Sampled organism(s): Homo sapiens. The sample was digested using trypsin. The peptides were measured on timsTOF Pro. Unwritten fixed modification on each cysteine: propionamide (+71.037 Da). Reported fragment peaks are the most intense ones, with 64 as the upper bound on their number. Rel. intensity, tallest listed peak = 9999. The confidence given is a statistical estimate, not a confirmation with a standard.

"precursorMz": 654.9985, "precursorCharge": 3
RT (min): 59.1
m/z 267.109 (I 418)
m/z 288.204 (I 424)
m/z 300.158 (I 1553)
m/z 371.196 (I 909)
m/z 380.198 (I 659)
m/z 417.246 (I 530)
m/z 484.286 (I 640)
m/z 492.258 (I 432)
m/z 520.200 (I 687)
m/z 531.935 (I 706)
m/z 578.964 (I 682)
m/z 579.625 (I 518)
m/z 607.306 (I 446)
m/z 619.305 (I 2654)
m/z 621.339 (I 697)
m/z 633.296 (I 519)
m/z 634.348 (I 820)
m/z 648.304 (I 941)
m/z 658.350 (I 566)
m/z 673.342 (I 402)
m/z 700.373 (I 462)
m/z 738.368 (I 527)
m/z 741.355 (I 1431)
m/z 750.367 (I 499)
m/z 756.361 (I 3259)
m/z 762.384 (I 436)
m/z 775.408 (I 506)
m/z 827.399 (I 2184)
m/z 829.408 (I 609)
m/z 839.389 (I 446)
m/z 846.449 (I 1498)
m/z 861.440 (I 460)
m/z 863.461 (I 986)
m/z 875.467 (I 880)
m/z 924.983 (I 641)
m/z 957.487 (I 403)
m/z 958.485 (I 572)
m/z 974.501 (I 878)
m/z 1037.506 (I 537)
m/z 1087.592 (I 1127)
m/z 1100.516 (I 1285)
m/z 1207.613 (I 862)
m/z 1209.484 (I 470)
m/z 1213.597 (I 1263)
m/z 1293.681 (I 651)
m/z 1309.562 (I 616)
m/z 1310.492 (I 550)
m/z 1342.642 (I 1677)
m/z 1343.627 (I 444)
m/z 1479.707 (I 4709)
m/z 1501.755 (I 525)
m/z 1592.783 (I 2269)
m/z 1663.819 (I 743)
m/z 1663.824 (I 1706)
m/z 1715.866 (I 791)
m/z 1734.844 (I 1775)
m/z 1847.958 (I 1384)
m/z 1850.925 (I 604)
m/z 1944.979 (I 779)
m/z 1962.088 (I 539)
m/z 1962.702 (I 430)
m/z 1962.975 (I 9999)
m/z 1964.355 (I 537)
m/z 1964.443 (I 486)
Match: DLAALHEICVAHSDELR
Confidence: firm
Modifications: only the fixed ones | Calculated monoisotopic mass: 1961.9629 Da | Precursor error: +5.5 ppm | Matched intensity: 61% | Cleavages seen: 14 of 16 | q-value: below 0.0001 | Source protein: Ras GTPase-activating protein 1 (RASA1, P20936) | Position in protein: 994-1010 | Measured neutral mass: 1961.974 Da | Residues whose order the peaks leave open: S13-D14, L16-R17
What each peak is: 267.109 -> int HE; 288.204 -> y2; 300.158 -> b3; 371.196 -> b4; 417.246 -> y3; 607.306 -> y10^2; 619.305 -> y5; 621.339 -> b6; 756.361 -> y6; 827.399 -> y7; 863.461 -> b8; 1037.506 -> b9; 1100.516 -> y9; 1207.613 -> b11; 1213.597 -> y10; 1342.642 -> y11; 1479.707 -> y12; 1592.783 -> y13; 1663.824 -> y14; 1734.844 -> y15; 1847.958 -> y16; 1962.975 -> prec